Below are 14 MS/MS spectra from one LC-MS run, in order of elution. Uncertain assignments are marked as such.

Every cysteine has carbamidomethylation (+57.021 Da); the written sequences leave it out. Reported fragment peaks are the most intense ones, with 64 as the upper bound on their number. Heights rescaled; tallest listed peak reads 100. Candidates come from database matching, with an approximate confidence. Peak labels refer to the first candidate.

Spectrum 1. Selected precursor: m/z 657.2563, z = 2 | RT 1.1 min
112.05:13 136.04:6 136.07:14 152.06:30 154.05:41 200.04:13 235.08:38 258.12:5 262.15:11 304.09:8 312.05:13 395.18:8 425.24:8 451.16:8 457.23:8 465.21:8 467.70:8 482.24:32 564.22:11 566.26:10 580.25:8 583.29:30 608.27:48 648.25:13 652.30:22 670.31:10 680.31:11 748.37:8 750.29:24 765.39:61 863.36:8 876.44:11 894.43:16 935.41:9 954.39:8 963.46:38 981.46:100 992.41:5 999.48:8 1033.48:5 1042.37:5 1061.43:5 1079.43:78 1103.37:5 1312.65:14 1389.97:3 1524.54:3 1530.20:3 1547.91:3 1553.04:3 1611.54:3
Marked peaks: 235.08 b2; 262.15 y2; 304.09 b3-H2O; 465.21 y4-NH3; 482.24 y4; 566.26 y5-NH3; 583.29 y5; 608.27 precursor-H3PO4²⁺; 648.25 precursor-H2O²⁺; 652.30 y6-H3PO4; 750.29 y6; 765.39 y7-H3PO4; 863.36 y7; 894.43 y8-H3PO4; 954.39 b9-H3PO4; 981.46 y9-H3PO4; 992.41 y8; 1061.43 y9-H2O; 1079.43 y9
First choice: SM[Oxidation]SELS[Phospho]TGYSR - 99%

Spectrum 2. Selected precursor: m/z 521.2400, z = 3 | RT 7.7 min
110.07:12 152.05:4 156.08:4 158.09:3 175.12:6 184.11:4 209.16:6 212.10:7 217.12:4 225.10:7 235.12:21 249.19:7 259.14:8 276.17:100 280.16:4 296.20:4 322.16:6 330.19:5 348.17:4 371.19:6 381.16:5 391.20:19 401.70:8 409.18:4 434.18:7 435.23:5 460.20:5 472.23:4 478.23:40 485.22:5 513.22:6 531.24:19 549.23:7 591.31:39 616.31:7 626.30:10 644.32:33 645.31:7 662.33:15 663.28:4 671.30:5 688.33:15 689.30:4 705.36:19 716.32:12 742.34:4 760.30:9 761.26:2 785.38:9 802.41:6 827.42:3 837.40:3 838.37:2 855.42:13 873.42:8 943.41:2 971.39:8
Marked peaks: 110.07 imm. H; 158.09 y1-NH3; 175.12 y1; 184.11 internal PN-CO; 212.10 internal PN; 225.10 internal HS; 235.12 internal PH; 259.14 y2-NH3; 276.17 y2; 330.19 b3-H2O; 391.20 y3; 401.70 y7²⁺; 435.23 b4; 472.23 y9-NH3²⁺; 478.23 y4; 591.31 y5; 645.31 b13-H3PO4²⁺; 662.33 b7-H3PO4; 688.33 y6-NH3; 705.36 y6; 760.30 b7; 785.38 y7-NH3; 802.41 y7; 855.42 y8-H2O; 873.42 b9-H3PO4; 943.41 a9; 971.39 b9
First choice: IPHSS[Phospho]SAPNLSDTR - 50%; else IPHSSS[Phospho]APNLSDTR - 40%; else IPHS[Phospho]SSAPNLSDTR - 10%

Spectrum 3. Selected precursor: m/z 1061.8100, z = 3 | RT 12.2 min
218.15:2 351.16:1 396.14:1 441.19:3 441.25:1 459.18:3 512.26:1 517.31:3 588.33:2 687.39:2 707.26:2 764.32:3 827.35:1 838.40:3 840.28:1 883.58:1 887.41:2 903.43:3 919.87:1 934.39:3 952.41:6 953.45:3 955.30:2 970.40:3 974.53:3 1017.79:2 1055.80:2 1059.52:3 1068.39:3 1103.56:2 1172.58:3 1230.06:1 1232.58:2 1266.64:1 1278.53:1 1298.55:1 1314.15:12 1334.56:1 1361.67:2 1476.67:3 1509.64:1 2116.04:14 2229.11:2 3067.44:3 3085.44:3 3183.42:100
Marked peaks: 218.15 y2; 459.18 b5-H3PO4; 517.31 y5; 588.33 y6; 687.39 y7; 838.40 y16²⁺; 840.28 b8; 953.45 y18²⁺; 955.30 b9; 970.40 b10-H3PO4; 974.53 y10; 1055.80 precursor-H2O³⁺; 1068.39 b10; 1103.56 y11; 1172.58 y22²⁺; 1232.58 y12; 1278.53 b12; 1298.55 b24²⁺; 1314.15 y25²⁺; 1361.67 y13; 1476.67 y14; 2116.04 y20; 2229.11 y21; 3183.42 precursor
First choice: S[Phospho]TSSNPADDIPLTEAKDEEEASEVAGLEAK - 35%; else STS[Phospho]SNPADDIPLTEAKDEEEASEVAGLEAK - 25%; else STSS[Phospho]NPADDIPLTEAKDEEEASEVAGLEAK - 20%; else ST[Phospho]SSNPADDIPLTEAKDEEEASEVAGLEAK - 15%

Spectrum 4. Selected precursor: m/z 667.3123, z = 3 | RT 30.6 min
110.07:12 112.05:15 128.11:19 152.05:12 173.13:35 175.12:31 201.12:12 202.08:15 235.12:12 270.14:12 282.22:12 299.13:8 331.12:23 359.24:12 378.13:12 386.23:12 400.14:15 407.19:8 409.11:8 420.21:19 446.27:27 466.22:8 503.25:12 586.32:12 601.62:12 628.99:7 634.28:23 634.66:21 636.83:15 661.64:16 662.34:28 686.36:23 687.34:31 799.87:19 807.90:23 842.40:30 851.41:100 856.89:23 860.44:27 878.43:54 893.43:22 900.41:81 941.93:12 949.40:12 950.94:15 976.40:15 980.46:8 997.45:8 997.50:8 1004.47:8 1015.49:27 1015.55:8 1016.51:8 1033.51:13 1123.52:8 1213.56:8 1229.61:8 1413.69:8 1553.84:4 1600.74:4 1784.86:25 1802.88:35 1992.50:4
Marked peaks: 110.07 imm. H; 173.13 a2; 175.12 y1; 201.12 b2; 202.08 internal SN; 270.14 b3-H2O; 331.12 internal SNE; 359.24 y3; 446.27 y4; 634.28 y16³⁺; 634.66 precursor-H3PO4³⁺; 636.83 y11-H3PO4²⁺; 661.64 precursor-NH3³⁺; 662.34 y6; 686.36 y12-H3PO4²⁺; 799.87 y13²⁺; 807.90 y14-H3PO4²⁺; 851.41 y15-H3PO4²⁺; 856.89 y14²⁺; 878.43 y8-H3PO4; 900.41 y15²⁺; 941.93 y16-H2O²⁺; 950.94 y16²⁺; 976.40 y8; 1015.49 y9-H3PO4; 1802.88 y16-H3PO4
First choice: VTSNEVTRHS[Phospho]FSESALR - 80%; else VTSNEVTRHSFS[Phospho]ESALR - 10%; else VTSNEVT[Phospho]RHSFSESALR - 5%

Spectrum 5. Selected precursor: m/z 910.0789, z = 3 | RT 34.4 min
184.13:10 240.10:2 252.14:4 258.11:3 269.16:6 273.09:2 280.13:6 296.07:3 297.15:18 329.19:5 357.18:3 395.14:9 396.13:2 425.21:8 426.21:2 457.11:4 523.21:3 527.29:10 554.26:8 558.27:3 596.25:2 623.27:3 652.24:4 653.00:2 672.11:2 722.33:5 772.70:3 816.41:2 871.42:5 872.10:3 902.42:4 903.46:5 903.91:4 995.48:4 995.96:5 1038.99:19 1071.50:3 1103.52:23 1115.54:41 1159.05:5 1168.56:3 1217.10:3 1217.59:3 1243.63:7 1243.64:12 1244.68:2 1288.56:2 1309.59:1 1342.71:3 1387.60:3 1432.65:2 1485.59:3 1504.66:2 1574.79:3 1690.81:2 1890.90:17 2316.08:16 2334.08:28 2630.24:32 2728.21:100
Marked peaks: 258.11 internal QE; 297.15 b3-H3PO4; 329.19 y3; 395.14 b3; 425.21 b4-H3PO4; 527.29 y5; 554.26 b5-H3PO4; 558.27 y11²⁺; 652.24 b5; 816.41 y8; 902.42 y17²⁺; 903.46 y9; 995.48 y19²⁺; 1038.99 y20²⁺; 1103.52 y21²⁺; 1115.54 y11; 1159.05 y22-NH3²⁺; 1217.10 y23²⁺; 1243.63 y12; 1288.56 b12-H3PO4; 1342.71 y13; 1387.60 b13-H3PO4; 1485.59 b13; 1574.79 y15; 1890.90 y18; 2316.08 y22-H2O; 2334.08 y22; 2728.21 precursor
First choice: S[Phospho]QVQESVSNDTMVKPDSSTTPTPGR - 99%

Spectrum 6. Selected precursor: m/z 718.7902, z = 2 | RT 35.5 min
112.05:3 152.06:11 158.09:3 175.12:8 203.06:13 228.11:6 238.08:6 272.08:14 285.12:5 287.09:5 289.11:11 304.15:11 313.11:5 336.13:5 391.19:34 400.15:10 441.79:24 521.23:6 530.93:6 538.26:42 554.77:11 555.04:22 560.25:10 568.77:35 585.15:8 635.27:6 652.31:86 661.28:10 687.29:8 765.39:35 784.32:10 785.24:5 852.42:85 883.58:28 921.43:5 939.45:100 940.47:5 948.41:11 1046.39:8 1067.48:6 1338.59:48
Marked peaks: 158.09 y1-NH3; 175.12 y1; 203.06 b2; 272.08 b3-H3PO4; 391.19 y3; 400.15 b4-H3PO4; 521.23 y4-NH3; 538.26 y4; 568.77 y10-H3PO4²⁺; 585.15 b5; 635.27 y5-NH3; 652.31 y5; 687.29 b7-H3PO4; 765.39 y6; 852.42 y7; 921.43 y8-H2O; 939.45 y8; 948.41 b9-H3PO4; 1046.39 b9
First choice: SDS[Phospho]QSSLNFSER - 98%

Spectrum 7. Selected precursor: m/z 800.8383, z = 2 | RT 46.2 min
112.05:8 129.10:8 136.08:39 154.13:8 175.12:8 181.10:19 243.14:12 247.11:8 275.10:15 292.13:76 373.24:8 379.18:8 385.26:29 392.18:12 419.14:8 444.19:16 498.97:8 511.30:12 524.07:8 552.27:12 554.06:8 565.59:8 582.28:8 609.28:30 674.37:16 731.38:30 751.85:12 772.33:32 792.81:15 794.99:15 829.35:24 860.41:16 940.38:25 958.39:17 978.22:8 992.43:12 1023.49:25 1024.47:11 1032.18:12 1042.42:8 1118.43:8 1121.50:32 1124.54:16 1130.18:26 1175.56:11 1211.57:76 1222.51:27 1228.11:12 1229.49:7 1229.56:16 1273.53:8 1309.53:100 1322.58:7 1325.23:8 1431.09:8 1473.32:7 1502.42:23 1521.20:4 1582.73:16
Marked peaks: 136.08 imm. Y; 175.12 y1; 292.13 b2; 385.26 y3; 511.30 y5-H3PO4; 609.28 y5; 674.37 y6-H3PO4; 731.38 y7-H3PO4; 751.85 precursor-H3PO4²⁺; 772.33 b6; 829.35 b7; 860.41 y8-H3PO4; 940.38 y8-H2O; 958.39 y8; 1023.49 y9-H3PO4; 1118.43 b10-H3PO4; 1124.54 y10-H3PO4; 1211.57 y11-H3PO4; 1222.51 y10; 1309.53 y11
First choice: YQSTYEGYGS[Phospho]PIR - 99%

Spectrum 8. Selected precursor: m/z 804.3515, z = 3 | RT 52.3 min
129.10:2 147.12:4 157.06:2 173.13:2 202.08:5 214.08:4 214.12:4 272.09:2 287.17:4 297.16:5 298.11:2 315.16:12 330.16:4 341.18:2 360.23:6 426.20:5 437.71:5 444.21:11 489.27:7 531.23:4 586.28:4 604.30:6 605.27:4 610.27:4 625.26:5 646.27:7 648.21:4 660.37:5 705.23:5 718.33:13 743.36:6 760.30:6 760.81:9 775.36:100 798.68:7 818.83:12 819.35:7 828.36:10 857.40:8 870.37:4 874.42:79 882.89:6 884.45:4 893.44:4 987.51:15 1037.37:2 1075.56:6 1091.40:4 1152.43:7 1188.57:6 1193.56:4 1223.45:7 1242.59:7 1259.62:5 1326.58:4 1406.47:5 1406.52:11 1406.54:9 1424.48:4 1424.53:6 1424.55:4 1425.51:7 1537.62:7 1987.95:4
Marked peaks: 129.10 y1-H2O; 202.08 b2; 287.17 a3; 297.16 b3-H2O; 315.16 b3; 330.16 internal SLE; 360.23 y3; 426.20 b4-H2O; 437.71 y8²⁺; 444.21 b4; 489.27 y4; 531.23 b5; 586.28 y5-H2O; 604.30 y5; 718.33 y6; 743.36 y14²⁺; 775.36 y7; 798.68 precursor-NH3³⁺; 828.36 b9-H3PO4; 857.40 y8-NH3; 874.42 y8; 987.51 y9; 1152.43 b11; 1188.57 y11; 1223.45 b12; 1242.59 y12-NH3; 1259.62 y12; 1326.58 b14-H3PO4; 1406.52 b14-H2O; 1424.53 b14; 1537.62 b15
First choice: NSLESGNGS[Phospho]PEANSLVGNDENVK - 98%

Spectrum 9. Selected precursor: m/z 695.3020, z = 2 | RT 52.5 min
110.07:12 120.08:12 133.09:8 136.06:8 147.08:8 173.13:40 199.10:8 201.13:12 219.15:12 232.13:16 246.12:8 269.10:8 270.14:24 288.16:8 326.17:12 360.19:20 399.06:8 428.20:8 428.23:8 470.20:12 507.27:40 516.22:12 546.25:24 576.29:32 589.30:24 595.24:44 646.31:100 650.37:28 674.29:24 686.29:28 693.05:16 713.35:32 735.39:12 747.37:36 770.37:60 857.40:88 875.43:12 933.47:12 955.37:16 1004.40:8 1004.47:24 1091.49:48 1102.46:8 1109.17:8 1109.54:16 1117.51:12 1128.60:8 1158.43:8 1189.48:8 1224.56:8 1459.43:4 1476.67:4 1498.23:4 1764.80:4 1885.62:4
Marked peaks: 110.07 imm. H; 120.08 imm. F; 173.13 a2; 270.14 b3-H2O; 288.16 b3; 507.27 y4; 546.25 y10-H3PO4²⁺; 576.29 y5-H3PO4; 595.24 y10²⁺; 646.31 precursor-H3PO4²⁺; 686.29 precursor-H2O²⁺; 713.35 y6-H3PO4; 770.37 y7-H3PO4; 857.40 y8-H3PO4; 955.37 y8; 1004.47 y9-H3PO4; 1091.49 y10-H3PO4; 1102.46 y9; 1117.51 b11-H3PO4; 1189.48 y10
First choice: SLSFSGHS[Phospho]FQGR - 99%

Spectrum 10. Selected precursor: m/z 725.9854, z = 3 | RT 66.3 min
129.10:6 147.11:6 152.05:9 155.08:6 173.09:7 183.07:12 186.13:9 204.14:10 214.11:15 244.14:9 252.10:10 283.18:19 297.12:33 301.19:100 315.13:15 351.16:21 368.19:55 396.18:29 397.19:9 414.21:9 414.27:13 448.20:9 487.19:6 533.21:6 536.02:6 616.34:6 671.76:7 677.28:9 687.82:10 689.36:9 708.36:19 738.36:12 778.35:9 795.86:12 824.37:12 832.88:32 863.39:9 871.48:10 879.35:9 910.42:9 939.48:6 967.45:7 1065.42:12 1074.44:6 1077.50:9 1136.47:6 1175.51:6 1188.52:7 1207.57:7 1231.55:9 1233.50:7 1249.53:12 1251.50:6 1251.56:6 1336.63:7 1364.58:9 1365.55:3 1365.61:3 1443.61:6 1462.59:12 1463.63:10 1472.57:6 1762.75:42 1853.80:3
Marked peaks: 129.10 y1-H2O; 147.11 y1; 183.07 b2-H2O; 186.13 y2-H2O; 204.14 y2; 283.18 y3-H2O; 297.12 b3-H2O; 301.19 y3; 315.13 b3; 396.18 b4-H2O; 414.21 b4; 414.27 y4; 687.82 y12²⁺; 689.36 y13-H3PO4²⁺; 795.86 y14²⁺; 824.37 y15²⁺; 832.88 y16-H3PO4²⁺; 871.48 y8; 1762.75 y16
First choice: EANVDGDTAS[Phospho]QHEAAWLPGK - 90%; else EANVDGDT[Phospho]ASQHEAAWLPGK - 10%

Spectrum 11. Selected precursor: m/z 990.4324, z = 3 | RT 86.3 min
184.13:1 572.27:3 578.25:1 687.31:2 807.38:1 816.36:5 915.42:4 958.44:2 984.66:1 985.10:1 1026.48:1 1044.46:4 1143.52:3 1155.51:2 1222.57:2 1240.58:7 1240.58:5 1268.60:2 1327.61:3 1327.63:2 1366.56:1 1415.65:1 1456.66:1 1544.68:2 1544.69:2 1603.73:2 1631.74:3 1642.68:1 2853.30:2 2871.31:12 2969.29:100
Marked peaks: 572.27 y5; 578.25 b11-H3PO4²⁺; 687.31 y6; 816.36 y7; 915.42 y8; 1044.46 y9; 1143.52 y10; 1155.51 b11-H3PO4; 1222.57 y11-H2O; 1240.58 y11; 1268.60 b12-H3PO4; 1327.61 y12; 1366.56 b12; 1415.65 b13-H3PO4; 1456.66 y13; 1544.69 b14-H3PO4; 1603.73 y14; 1631.74 b15-H3PO4; 1642.68 b14; 2969.29 precursor
First choice: S[Phospho]LSENDAGRNELFESPVEVEDHNSSK - 55%; else SLS[Phospho]ENDAGRNELFESPVEVEDHNSSK - 35%

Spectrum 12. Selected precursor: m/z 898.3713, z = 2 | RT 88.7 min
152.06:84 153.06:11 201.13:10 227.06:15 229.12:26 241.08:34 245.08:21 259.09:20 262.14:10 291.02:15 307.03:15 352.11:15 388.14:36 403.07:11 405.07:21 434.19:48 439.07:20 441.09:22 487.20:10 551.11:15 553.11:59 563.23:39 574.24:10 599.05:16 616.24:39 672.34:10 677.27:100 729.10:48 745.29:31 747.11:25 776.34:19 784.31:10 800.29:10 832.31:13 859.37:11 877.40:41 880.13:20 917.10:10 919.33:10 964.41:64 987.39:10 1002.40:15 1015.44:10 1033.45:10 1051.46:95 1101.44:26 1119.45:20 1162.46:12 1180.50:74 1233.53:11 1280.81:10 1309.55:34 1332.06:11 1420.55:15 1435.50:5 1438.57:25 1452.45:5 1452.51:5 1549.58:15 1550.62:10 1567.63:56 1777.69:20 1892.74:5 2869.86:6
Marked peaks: 229.12 b2; 262.14 y2; 388.14 internal EEE; 434.19 y4; 487.20 b4; 563.23 y5; 616.24 b5; 677.27 y6; 745.29 b6; 776.34 y7; 784.31 y14²⁺; 832.31 b7; 859.37 y8-H2O; 877.40 y8; 964.41 y9; 1002.40 b9-H2O; 1033.45 y10-H2O; 1051.46 y10; 1101.44 b10-H2O; 1180.50 y11; 1233.53 b11; 1309.55 y12; 1420.55 y13-H2O; 1438.57 y13; 1550.62 y14-NH3; 1567.63 y14
First choice: VEEEEESSTVNEGDDK - 99%

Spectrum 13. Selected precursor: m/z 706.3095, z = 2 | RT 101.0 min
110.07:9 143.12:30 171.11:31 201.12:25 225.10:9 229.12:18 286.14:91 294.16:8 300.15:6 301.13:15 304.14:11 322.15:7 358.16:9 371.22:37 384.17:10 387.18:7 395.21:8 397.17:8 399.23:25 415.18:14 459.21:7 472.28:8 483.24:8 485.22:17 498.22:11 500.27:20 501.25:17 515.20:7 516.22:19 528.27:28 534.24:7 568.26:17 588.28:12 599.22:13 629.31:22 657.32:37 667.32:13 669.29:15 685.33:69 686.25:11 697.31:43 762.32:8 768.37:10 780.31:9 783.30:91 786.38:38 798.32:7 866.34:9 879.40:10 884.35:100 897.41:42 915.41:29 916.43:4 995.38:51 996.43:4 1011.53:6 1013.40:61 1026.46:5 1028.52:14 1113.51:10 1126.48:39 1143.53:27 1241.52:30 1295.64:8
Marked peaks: 110.07 imm. H; 143.12 a2; 171.11 b2; 201.12 y2-H3PO4; 229.12 internal LD; 286.14 b3; 301.13 internal HY; 399.23 b4; 415.18 internal ETPS; 459.21 internal DIET; 485.22 internal PSHY; 500.27 a5; 501.25 y4-H3PO4; 528.27 b5; 588.28 y5-H3PO4; 599.22 y4; 629.31 b6; 657.32 precursor-H3PO4²⁺; 685.33 y6-H3PO4; 686.25 y5; 697.31 precursor-H2O²⁺; 783.30 y6; 786.38 y7-H3PO4; 866.34 y7-H2O; 884.35 y7; 915.41 y8-H3PO4; 995.38 y8-H2O; 1013.40 y8; 1028.52 y9-H3PO4; 1113.51 b10; 1126.48 y9; 1143.53 y10-H3PO4; 1241.52 y10
First choice: GLDIETPSHYT[Phospho]V - 98%

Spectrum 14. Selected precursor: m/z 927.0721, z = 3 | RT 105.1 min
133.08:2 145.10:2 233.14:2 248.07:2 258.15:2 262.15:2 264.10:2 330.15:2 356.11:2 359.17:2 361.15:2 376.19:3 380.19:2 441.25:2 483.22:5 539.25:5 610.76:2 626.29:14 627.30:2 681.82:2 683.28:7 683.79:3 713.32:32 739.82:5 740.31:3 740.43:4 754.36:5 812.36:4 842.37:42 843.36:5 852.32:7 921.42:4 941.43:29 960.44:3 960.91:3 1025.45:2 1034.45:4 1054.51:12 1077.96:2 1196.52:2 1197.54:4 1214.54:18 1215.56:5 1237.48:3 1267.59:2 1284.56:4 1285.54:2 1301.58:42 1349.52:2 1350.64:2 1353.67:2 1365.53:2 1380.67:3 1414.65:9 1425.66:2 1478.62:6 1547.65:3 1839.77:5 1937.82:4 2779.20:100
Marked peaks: 248.07 internal SC; 262.15 y2; 359.17 y3-NH3; 361.15 internal ISC; 376.19 y3; 483.22 b5-H3PO4; 539.25 y4; 626.29 y5; 627.30 internal PSSNQI; 683.28 b12²⁺; 713.32 y6; 739.82 b13²⁺; 754.36 b7-H3PO4; 842.37 y7; 852.32 b7; 941.43 y8; 960.44 b17-H2O²⁺; 960.91 b17-NH3²⁺; 1025.45 b10-H3PO4; 1054.51 y9; 1196.52 y10-H2O; 1197.54 y10-NH3; 1214.54 y10; 1237.48 b11; 1267.59 b12-H3PO4; 1284.56 y11-NH3; 1301.58 y11; 1365.53 b12; 1380.67 b13-H3PO4; 1414.65 y12; 1478.62 b13; 1547.65 b14-H2O; 1937.82 b17; 2779.20 precursor
First choice: TTS[Phospho]PNRDPSSNQISCLVESSYNSR - 65%; else TT[Phospho]SPNRDPSSNQISCLVESSYNSR - 15%; else T[Phospho]TSPNRDPSSNQISCLVESSYNSR - 10%

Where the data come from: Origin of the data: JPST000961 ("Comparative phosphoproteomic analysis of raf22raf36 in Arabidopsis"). The sample comes from Arabidopsis thaliana. The study examines how the Raf-like kinases Raf36 and Raf22, which act downstream of SnRK2 kinases, shape abscisic acid (ABA) signalling in Arabidopsis. Phosphoproteomes of wild-type and raf22raf36-1 double mutant plants were compared to find proteins phosphorylated downstream of these kinases. Phosphopeptide-enriched protein digests from Arabidopsis plants analysed by LC-MS/MS on a TripleTOF 5600. Digestion of the proteins employed trypsin. MS/MS acquired on TripleTOF 5600.